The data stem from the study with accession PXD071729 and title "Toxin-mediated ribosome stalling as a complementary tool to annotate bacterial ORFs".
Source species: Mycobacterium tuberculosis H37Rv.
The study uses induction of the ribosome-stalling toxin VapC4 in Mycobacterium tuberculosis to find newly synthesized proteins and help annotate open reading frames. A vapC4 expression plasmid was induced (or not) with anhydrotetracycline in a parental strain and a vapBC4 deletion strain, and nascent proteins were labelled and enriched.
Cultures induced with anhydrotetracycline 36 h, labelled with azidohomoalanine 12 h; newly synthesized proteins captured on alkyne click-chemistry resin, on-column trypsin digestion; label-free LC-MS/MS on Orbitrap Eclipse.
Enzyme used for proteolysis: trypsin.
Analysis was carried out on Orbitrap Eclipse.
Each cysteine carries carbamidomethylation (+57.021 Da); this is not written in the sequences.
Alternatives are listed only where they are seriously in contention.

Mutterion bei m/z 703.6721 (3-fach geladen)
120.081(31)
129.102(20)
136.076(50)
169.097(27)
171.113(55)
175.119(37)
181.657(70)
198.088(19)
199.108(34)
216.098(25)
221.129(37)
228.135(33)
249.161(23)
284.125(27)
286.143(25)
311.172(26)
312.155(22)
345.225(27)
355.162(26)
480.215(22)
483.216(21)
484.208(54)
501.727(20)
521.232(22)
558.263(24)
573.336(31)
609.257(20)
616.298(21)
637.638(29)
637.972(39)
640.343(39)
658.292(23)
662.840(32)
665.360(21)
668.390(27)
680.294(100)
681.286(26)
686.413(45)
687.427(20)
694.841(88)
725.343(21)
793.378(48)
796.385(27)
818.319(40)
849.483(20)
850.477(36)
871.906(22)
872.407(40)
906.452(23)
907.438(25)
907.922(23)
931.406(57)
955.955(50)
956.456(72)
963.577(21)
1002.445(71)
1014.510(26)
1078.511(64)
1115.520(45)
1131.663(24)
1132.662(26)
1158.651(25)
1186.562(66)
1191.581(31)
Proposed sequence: PTPADAADALALAICHCWR [98%]
Calculated monoisotopic mass: 2107.9932 Da | Cleavages seen: 11 of 18 | Source protein: Crossover junction endodeoxyribonuclease RuvC (ruvC, P9WGV9) | Species: Mycobacterium tuberculosis | Neutral mass: 2107.994 Da | Residues whose order the peaks leave open: P1-T2, D5-L10, C17-W18
Peak identities:
120.081(31) ?
129.102(20) ?
136.076(50) ?
169.097(27) ?
171.113(55) a2
175.119(37) y1
181.657(70) ?
198.088(19) ?
199.108(34) b2
216.098(25) ?
221.129(37) ?
228.135(33) ?
249.161(23) ?
284.125(27) internal PAD
286.143(25) ?
311.172(26) ?
312.155(22) ?
345.225(27) ?
355.162(26) internal PADA
480.215(22) ?
483.216(21) ?
484.208(54) ?
501.727(20) y7++
521.232(22) y3
558.263(24) y8++
573.336(31) ?
609.257(20) ?
616.298(21) ?
637.638(29) y17+++
637.972(39) y17+++ iso1
640.343(39) ?
658.292(23) y4
662.840(32) ?
665.360(21) ?
668.390(27) ?
680.294(100) ?
681.286(26) ?
686.413(45) ?
687.427(20) ?
694.841(88) ?
725.343(21) ?
793.378(48) ?
796.385(27) ?
818.319(40) y5
849.483(20) ?
850.477(36) ?
871.906(22) y15++
872.407(40) y15++ iso1
906.452(23) ?
907.438(25) y16++
907.922(23) ?
931.406(57) y6
955.955(50) y17++
956.456(72) y17++ iso1
963.577(21) ?
1002.445(71) y7
1014.510(26) ?
1078.511(64) ?
1115.520(45) y8
1131.663(24) ?
1132.662(26) ?
1158.651(25) ?
1186.562(66) y9
1191.581(31) ?